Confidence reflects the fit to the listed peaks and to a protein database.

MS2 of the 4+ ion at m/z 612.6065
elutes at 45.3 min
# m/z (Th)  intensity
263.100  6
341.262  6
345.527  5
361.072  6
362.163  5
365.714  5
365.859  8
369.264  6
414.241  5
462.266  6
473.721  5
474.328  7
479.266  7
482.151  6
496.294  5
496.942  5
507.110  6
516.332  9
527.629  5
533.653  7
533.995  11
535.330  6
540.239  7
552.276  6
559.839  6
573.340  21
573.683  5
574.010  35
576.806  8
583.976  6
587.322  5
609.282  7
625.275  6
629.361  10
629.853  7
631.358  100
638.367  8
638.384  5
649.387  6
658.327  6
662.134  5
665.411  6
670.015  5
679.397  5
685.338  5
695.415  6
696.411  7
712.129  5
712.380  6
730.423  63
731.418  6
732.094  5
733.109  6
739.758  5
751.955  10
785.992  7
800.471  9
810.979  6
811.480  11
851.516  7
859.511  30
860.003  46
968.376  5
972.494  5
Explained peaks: 474.328 [y4], 810.979 [y14^2], 859.511 [y15^2 +P], 573.340 [y15^3], 369.264 [b3 +RLV], 516.332 [b4 +F], 631.358 [b5 +D], 730.423 [b6 +V], 365.714 [b6^2], 414.241 [b7^2 +P], 462.266 [b8-NH3^2], 341.262 [a3], 811.480 [y14^2 isotope]
Putative peptide: RLVFDVPLLNEHAKMPLKLLT
Confidence in the match: 90%
Modified residues: none
Elemental formula: C114H191N29O28S
Monoisotopic mass: 2446.4134 Da
Matched intensity: 42%
Backbone bonds with an ion: 6 of 20
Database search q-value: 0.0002
Source protein: Ryanodine receptor 2 (Ryr2, E9Q401)
Residues: 2590-2610
Order not shown by the fragments: R1-V3, L8-L17, K18-T21

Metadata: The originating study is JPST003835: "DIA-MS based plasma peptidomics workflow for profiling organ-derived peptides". Taxonomy: Mus musculus. The sample: material: cerebellum; extract: endogenous peptide extract. The peptides were not produced by a protease digestion step. Analysis was carried out on timsTOF HT.